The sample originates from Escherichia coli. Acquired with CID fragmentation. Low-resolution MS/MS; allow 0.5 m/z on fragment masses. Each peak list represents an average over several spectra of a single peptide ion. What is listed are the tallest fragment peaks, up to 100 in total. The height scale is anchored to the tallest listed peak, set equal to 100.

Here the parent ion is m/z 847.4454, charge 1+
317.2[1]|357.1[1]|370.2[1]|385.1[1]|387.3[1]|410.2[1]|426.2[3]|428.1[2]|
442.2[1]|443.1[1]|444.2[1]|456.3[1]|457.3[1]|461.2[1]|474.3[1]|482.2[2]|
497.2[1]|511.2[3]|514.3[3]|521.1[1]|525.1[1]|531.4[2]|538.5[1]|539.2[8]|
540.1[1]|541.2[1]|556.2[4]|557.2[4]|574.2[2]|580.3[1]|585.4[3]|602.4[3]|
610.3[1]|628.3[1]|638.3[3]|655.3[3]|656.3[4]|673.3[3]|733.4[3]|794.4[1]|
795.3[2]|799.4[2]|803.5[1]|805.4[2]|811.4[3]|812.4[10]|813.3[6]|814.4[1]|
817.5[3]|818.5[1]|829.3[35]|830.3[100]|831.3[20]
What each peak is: 602.4 y_6; 733.4 y_7; 655.3 b_7-H2O; 829.3 parent-H2O
Peptide call: NMAGSLVR - 0.99
Chemical formula: C34H62N12O11S
Monoisotopic mass: 846.4382 Da
Stretches of unproven order: A3-R8